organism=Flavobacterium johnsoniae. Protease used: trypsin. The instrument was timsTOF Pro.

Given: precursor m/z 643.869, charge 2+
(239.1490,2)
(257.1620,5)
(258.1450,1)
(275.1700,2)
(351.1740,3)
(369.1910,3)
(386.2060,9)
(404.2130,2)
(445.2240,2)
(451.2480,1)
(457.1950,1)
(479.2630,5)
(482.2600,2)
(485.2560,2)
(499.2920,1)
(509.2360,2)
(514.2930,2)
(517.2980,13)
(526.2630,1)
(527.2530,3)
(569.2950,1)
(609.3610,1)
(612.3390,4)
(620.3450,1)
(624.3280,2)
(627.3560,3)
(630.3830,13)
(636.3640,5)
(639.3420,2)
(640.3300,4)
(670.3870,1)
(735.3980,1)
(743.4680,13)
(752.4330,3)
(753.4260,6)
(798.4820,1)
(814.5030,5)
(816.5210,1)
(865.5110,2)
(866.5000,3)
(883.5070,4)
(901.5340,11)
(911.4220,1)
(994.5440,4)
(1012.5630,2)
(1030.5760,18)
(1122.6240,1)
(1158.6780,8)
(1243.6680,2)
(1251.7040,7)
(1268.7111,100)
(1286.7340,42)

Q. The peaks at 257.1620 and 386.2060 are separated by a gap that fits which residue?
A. The interval measures 129.0440 and matches glutamate (E), residue mass 129.0426.

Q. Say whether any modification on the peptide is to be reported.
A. The answer is no.

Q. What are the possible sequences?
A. QKESALLLEQK
Conf.: near certain

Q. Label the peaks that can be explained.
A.
275.1700 y2
404.2130 y3
517.2980 y4
630.3830 y5
743.4680 y6
814.5030 y7
901.5340 y8
1030.5760 y9
1158.6780 y10
257.1620 b2
386.2060 b3
1012.5630 b9
258.1450 y2-17
499.2920 y4-18
239.1490 b2-18
526.2630 b5-18
527.2530 b5-17
639.3420 b6-18
640.3300 b6-17
752.4330 b7-18
753.4260 b7-17
865.5110 b8-18
866.5000 b8-17
994.5440 b9-18
1122.6240 b10-18
1286.7340 precursor

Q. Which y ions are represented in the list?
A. y2, y3, y4, y5, y6, y7, y8, y9 and y10.

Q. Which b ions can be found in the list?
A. b2, b3 and b9.

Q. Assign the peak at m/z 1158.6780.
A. m/z 1158.6780 represents y10, namely the last 10 residues (KESALLLEQK), charge 1+.

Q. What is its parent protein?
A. TonB-dependent receptor (Fjoh_0545, A5FMJ2), residues 121 to 131.